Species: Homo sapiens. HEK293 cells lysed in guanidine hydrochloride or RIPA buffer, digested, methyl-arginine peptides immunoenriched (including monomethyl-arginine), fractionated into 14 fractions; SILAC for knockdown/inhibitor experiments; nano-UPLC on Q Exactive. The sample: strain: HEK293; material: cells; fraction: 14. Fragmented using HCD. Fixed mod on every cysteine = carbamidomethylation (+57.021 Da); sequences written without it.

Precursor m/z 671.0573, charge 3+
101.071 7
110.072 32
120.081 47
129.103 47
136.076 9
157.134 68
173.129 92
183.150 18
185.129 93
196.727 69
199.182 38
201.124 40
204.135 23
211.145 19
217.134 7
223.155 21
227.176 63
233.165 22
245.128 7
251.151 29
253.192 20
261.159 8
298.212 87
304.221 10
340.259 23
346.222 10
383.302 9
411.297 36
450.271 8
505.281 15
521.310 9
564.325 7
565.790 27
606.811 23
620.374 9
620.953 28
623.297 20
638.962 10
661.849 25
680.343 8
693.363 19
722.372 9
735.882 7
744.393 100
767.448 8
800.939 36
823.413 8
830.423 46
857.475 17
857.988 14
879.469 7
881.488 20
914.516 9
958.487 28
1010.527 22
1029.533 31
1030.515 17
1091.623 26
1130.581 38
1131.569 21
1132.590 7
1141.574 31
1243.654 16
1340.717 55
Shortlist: {"ALLLLFPLTAQHENFRK": 0.99}
Modifications: none; Molecular formula: C95H151N25O23; Calculated monoisotopic mass: 2010.1415 Da; Backbone bonds with an ion: 12 of 16; Source protein: Ubiquitin carboxyl-terminal hydrolase isozyme L1 (UCHL1, P09936); Protein positions: 48-64; Observed mass: 2010.150 Da
Peak assignments:
564.325: y4
693.363: y5
830.423: y6
958.487: y7
1029.533: y8
1130.581: y9
565.790: y9^2
1243.654: y10
1340.717: y11
744.393: y12^2
800.939: y13^2
857.475: y14^2
185.129: b2
298.212: b3
411.297: b4
129.103: y1-H2O
217.134: y3-NH3^2
661.849: y11-H2O^2
735.882: y12-NH3^2
157.134: a2
383.302: a4
183.150: int(PL-CO)
199.182: int(LL-CO)
211.145: int(PL)
227.176: int(LL)
233.165: int(LF-CO)
245.128: int(FP)
261.159: int(LF)
340.259: int(LLL)
101.071: Q immonium
110.072: H immonium
120.081: F immonium